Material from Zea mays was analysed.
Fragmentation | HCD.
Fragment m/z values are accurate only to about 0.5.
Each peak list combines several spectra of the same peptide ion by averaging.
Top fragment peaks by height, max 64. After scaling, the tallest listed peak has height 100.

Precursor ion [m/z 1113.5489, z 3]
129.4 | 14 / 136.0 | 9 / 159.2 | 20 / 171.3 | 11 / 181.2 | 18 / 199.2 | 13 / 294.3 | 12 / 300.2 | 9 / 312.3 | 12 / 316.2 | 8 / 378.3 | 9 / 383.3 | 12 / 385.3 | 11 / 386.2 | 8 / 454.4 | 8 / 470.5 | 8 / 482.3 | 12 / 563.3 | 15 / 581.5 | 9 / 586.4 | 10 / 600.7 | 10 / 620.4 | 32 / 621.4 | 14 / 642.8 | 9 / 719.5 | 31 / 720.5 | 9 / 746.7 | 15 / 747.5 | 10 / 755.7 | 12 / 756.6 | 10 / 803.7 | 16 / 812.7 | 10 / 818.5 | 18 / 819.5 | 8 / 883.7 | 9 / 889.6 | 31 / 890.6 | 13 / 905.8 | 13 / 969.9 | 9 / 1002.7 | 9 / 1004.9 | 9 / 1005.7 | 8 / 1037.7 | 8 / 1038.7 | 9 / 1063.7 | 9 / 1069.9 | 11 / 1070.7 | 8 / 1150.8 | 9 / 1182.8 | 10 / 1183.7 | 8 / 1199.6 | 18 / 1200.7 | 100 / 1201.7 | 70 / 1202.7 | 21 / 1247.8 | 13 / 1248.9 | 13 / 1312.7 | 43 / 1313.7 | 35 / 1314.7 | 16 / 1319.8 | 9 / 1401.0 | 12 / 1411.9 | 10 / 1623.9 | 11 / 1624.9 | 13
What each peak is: 378.3 [y4], 563.3 [y6], 620.4 [y7], 719.5 [y8], 818.5 [y9], 889.6 [y10], 1002.7 [y11], 1200.7 [y13], 1401.0 [y15], 1411.9 [y29^2], 1199.6 [b13], 1312.7 [b14], 1623.9 [b17], 812.7 [b17^2], 905.8 [b18^2], 969.9 [b19^2], 1182.8 [y13-H2O], 803.7 [b17-H2O^2], 159.2 [W immonium], 621.4 [y7 M+1], 720.5 [y8 M+1], 819.5 [y9 M+1], 890.6 [y10 M+1], 1201.7 [y13 M+1], 1313.7 [b14 M+1], 1624.9 [b17 M+1]
Proposed sequence: AC(+57.02)TALGDHGGGSDLPTLWESLPTIAVVGGQSSGK
ID confidence: confident
Lower-ranked matches: none found
Chemical formula: C143H228N40O50S
Monoisotopic mass: 3337.6249 Da
Bonds covered: 14 of 33
Residues the ladder does not order: A1-L5, G6-D13, P15-L17, S20-L21, P22-T23, G29-Q30, S31-K34